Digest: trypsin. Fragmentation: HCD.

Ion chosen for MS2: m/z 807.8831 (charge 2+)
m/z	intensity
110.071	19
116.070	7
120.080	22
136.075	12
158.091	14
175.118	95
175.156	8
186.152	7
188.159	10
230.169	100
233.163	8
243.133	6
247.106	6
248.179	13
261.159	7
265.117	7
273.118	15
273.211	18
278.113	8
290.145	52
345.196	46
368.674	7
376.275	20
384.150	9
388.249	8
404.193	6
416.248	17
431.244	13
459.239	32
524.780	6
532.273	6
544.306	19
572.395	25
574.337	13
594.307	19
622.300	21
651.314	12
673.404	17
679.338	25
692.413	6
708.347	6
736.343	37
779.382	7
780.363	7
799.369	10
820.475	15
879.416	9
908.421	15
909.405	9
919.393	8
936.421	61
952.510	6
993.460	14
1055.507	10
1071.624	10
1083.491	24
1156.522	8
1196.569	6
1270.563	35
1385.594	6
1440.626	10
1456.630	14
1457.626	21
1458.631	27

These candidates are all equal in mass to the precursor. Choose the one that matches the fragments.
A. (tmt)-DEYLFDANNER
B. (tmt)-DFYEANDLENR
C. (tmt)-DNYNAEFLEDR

C
b and y ions matched: 4 for A, 4 for B and 15 for C.

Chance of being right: 99%
Assigned peaks: immonium F = 120.08, immonium Y = 136.08, y1-NH3 = 158.09, y1 = 175.12, whole tag = 230.17, int. FL-CO = 233.16, int. LE = 243.13, int. FL = 261.16, y2-NH3 = 273.12, int. NY = 278.11, y2 = 290.15, b1 = 345.20, a2 = 431.24, b2 = 459.24, y4 = 532.27, a3 = 594.31, b3 = 622.30, y5 = 679.34, a4 = 708.35, b4 = 736.34, prec-NH3 2+ = 799.37, y7 = 879.42, a6 = 908.42, b6-NH3 = 919.39, b6 = 936.42, y8 = 993.46, b7 = 1083.49, y9 = 1156.52, b8 = 1196.57, y10 = 1270.56